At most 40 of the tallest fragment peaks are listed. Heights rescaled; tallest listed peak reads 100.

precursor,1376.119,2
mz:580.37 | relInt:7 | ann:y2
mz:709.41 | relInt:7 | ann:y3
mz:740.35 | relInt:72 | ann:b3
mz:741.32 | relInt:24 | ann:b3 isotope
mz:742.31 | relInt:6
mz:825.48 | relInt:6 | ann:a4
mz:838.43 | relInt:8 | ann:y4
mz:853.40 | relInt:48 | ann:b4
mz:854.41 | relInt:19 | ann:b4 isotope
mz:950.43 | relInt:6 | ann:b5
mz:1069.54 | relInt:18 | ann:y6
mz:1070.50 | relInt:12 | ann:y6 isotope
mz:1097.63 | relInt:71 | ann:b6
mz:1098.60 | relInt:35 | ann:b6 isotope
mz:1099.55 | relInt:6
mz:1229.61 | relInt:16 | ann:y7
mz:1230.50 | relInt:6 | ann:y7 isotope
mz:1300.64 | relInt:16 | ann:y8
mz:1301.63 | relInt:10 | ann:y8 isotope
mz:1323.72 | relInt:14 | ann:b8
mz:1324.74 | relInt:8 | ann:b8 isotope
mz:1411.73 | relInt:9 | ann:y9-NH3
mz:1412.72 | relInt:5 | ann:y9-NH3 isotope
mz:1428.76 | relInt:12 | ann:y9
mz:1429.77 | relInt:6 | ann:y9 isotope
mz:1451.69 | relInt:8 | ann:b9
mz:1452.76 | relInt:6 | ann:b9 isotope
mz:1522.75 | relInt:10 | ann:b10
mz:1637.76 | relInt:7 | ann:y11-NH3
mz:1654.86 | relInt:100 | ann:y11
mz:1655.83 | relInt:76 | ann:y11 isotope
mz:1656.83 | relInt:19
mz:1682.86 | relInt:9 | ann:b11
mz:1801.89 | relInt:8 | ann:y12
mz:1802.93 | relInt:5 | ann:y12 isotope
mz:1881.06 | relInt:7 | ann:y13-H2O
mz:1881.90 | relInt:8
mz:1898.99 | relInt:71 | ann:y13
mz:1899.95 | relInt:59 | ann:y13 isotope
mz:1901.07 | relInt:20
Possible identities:
* [TMTpro]-C[Carbamidomethyl]C[Carbamidomethyl]DLPFPEQAC[Carbamidomethyl]C[Carbamidomethyl]AEEEK[TMTpro] - very strong, 99%
Calculated monoisotopic mass: 2750.2305 Da
Backbone bonds with an ion: 11 of 16
Order not shown by the fragments: C1-D3, P7-E8, C12-A13, E16-K17

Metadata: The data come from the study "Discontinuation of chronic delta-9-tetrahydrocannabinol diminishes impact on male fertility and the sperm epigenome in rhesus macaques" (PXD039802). The origin of the sample is Macaca mulatta. Seminal fluid proteins digested on S-Trap micro with trypsin, labelled with TMTpro 18-plex in two plexes with pooled references; 2D reversed-phase fractionation (20 fractions), 140-min LC, Orbitrap Fusion SPS-MS3. Sample details: run type: fraction series; material: seminal fluid; mixed conditions: pre-THC, moderate THC, heavy THC and post-discontinuation samples plus pooled reference. Peptides were produced with trypsin as the protease. The instrument in this experiment was Orbitrap Fusion. The fragment scans are low resolution (about ±0.5 m/z).